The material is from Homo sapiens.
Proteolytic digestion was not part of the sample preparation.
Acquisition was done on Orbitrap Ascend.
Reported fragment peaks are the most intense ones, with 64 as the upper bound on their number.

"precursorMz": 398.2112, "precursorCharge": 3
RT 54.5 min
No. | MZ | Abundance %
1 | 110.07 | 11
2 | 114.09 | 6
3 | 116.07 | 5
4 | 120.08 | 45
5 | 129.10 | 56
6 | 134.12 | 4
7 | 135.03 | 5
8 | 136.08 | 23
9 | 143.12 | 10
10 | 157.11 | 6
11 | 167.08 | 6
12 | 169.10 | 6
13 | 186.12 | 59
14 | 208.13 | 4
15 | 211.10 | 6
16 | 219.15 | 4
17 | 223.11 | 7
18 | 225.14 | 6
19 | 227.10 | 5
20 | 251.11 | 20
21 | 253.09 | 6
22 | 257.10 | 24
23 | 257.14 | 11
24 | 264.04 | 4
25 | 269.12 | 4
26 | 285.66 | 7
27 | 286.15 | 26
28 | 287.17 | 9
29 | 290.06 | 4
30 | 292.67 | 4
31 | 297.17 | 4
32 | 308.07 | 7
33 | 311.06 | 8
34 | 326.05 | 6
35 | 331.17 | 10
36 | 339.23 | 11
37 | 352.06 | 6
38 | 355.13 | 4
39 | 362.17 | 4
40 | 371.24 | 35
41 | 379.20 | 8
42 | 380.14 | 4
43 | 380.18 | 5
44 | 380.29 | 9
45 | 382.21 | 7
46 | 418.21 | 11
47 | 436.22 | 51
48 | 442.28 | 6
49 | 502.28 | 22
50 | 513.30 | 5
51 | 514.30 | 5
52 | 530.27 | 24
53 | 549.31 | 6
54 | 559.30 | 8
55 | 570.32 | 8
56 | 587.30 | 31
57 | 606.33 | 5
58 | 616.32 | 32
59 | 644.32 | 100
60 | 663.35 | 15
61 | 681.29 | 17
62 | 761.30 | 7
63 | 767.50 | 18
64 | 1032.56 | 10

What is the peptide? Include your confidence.
1. RELMGGIGKTM (prob. 99%)

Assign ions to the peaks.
{"644.32": "b6", "436.22": "y4", "371.24": "a3", "616.32": "a6", "587.30": "b5", "286.15": "b2", "530.27": "b4", "502.28": "a4", "251.11": "y2", "663.35": "y7", "418.21": "y4-H2O", "287.17": "int GKT", "379.20": "y3", "559.30": "a5", "382.21": "b3-NH3", "549.31": "y5", "606.33": "y6", "269.12": "b2-NH3"}